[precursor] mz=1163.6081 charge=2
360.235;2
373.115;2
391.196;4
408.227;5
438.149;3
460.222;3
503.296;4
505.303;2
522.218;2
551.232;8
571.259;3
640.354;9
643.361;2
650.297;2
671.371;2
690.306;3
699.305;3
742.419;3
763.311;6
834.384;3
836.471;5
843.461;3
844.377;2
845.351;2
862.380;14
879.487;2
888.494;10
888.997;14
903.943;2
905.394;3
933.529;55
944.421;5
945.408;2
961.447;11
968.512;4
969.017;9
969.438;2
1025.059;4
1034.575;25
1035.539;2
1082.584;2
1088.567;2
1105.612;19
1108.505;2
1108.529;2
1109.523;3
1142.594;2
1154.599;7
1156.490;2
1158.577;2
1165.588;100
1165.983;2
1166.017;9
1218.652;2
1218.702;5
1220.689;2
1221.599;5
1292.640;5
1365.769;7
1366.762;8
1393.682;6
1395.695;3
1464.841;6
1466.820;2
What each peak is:
- y5, 503.296
- y6, 640.354
- y8, 836.471
- y9, 933.529
- y10, 1034.575
- y11, 1105.612
- y12, 1218.702
- y13, 1365.769
- y14, 1464.841
- y17++, 888.494
- y18++, 968.512
- y19++, 1025.059
- b3, 391.196
- b4, 551.232
- b6, 763.311
- b7, 862.380
- b8, 961.447
- b9, 1108.505
- b10, 1221.599
- b11, 1292.640
- b12, 1393.682
- y17-H2O++, 879.487
- b7-H2O, 844.377
- b7-NH3, 845.351
- b8-NH3, 944.421
- b16-NH3++, 903.943
- a7, 834.384
- precursor-H2O++, 1154.599
- y17++ isotope, 888.997
- y13 isotope, 1366.762
Proposed peptide: YNLC[Carbamidomethyl]PDVVFLATPPVHGSIAR - 0.99
Mods: carbamidomethylation on C4
Precursor mass error: +3.3 ppm
Intensity explained: 58%
Precursor neutral mass: 2325.202 Da
Order not shown by the fragments: Y1-N2, P5-D6, P14-V15, G17-R21

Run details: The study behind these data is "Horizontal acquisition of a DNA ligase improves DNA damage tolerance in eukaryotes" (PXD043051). In terms of species, the sample is from Adineta vaga. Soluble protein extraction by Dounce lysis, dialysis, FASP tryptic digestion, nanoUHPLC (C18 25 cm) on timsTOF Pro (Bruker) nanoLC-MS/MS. Sample conditions: material: whole animal soluble protein extract. Enzymatic digestion was performed using trypsin. The instrument used was timsTOF Pro.